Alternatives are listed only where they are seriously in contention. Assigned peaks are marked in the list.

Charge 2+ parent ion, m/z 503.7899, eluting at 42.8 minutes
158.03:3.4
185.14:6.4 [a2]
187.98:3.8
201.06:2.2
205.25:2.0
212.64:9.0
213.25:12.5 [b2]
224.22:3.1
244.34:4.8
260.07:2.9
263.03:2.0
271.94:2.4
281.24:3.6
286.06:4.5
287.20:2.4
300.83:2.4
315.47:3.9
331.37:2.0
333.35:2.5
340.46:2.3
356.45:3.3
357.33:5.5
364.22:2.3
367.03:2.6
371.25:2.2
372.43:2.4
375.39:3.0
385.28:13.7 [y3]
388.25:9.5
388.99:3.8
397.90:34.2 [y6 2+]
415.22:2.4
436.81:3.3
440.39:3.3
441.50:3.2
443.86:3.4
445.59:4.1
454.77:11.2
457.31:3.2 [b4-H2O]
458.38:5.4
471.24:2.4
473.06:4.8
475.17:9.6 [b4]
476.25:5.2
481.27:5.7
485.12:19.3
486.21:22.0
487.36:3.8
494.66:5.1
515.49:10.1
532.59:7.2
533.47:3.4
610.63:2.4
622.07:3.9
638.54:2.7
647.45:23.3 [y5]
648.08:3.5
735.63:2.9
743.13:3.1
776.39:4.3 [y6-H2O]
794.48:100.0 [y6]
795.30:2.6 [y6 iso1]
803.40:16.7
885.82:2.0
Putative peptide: LVFDFLPR
Conf.: 99%
Runners-up: n/a
Mods: none; Bonds covered: 4 of 7; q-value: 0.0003

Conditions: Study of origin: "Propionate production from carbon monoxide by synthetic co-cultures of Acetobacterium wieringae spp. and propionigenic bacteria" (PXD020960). Species listed for the study: Acetobacterium wieringae and Anaerotignum neopropionicum DSM 3847. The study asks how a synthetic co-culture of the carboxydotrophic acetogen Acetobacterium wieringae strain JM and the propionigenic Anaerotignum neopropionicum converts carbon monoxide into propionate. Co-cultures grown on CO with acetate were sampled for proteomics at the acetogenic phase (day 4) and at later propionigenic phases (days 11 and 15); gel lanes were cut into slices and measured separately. Experimental condition: strain: Acetobacterium wieringae strain JM + Anaerotignum neopropionicum DSM 3847; material: cell pellet; treatment: carbon monoxide with 20 mM acetate; medium: basal medium with 1 mM formate, 0.1 g/L yeast extract, 20 mM acetate, CO/N2/CO2 (50:30:20) headspace; time: day 4; extract: SDS lysate, in-gel trypsin digest; fraction: gel slice 1. Enzyme used for proteolysis: trypsin. Spectra were recorded on LTQ Orbitrap using CID fragmentation. Low-resolution MS/MS; allow 0.5 m/z on fragment masses.